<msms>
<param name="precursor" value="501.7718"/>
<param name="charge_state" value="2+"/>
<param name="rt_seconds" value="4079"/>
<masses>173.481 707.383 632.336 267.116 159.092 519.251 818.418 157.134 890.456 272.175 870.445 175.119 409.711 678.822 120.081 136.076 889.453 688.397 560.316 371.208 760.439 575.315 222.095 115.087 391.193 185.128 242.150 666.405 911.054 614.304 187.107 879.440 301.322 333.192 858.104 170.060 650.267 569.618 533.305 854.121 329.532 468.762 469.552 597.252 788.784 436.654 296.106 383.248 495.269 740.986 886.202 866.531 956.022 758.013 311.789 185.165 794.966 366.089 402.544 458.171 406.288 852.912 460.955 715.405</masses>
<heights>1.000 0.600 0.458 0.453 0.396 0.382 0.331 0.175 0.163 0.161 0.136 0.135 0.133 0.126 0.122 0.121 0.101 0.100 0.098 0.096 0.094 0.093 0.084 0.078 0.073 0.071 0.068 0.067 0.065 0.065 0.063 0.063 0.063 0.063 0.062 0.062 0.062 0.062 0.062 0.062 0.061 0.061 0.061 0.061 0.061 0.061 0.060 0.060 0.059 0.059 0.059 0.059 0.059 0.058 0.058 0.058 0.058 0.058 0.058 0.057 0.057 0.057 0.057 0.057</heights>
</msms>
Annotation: 175.12 = y(1), 391.19 = y(3), 519.25 = y(4), 632.34 = y(5), 818.42 = y(6), 409.71 = y(6) 2+, 889.45 = y(7), 185.13 = b(2), 371.21 = b(3), 157.13 = a(2), 159.09 = immonium W
Likeliest peptide: LAWIQTDR
Est. probability: 0.99
Elemental formula: C45H71N13O13; Backbone bonds with an ion: 6 of 7; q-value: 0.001; Peptide ends: one end was not made by the enzyme; Residues the ladder does not order: T6-D7

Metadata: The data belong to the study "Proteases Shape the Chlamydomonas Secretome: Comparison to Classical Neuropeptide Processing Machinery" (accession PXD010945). This sample is of Chlamydomonas reinhardtii origin. The sample: material: soluble secretome of mating gametes; extract: SDS-PAGE gel slice, tryptic digest. The protein sample was treated with trypsin for digestion. Instrument = Orbitrap Fusion; fragmentation = HCD.